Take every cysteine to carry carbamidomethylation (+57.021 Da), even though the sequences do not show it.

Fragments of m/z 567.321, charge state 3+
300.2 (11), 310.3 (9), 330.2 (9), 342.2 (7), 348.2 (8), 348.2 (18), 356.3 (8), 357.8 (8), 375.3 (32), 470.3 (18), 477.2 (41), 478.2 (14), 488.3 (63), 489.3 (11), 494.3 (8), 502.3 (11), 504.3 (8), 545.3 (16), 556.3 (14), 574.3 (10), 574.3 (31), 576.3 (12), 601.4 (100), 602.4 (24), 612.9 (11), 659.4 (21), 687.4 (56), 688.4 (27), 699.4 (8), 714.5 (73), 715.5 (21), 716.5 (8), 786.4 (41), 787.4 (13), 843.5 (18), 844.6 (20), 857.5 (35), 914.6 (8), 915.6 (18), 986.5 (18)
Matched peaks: 375.3 y_3 | 488.3 y_4 | 601.4 y_5 | 714.5 y_6 | 357.8 y_6++ | 843.5 y_7 | 914.6 y_8 | 348.2 b_3 | 477.2 b_4 | 574.3 b_5 | 687.4 b_6 | 786.4 b_7 | 857.5 b_8 | 986.5 b_9 | 470.3 y_4-H2O | 330.2 b_3-H2O | 556.3 b_5-H2O | 659.4 a_6 | 478.2 b_4 13C | 489.3 y_4 13C | 602.4 y_5 13C | 688.4 b_6 13C | 715.5 y_6 13C | 787.4 b_7 13C
Peptide matches:
1. SPYEPIVAELLLEVK, 99%
Modifications: none
Calculated mass: 1698.9444 Da
Bond coverage: 10 of 14
Protein match: Vacuolar membrane protease (PFF1, P38244)
Residues: 816-830
Neutral mass: 1698.941 Da
Order not fixed by the main ion series: S1-Y3, E13-K15

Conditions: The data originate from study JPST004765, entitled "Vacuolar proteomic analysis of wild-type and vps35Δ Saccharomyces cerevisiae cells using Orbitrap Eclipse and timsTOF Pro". In terms of species, the sample is from Saccharomyces cerevisiae. Recorded for this sample: strain: BY4741; material: isolated vacuoles; genotype: vps35 deletion; time: stationary phase. The peptides result from digestion with trypsin. Fragments were measured at unit resolution, so match them within 0.5 m/z.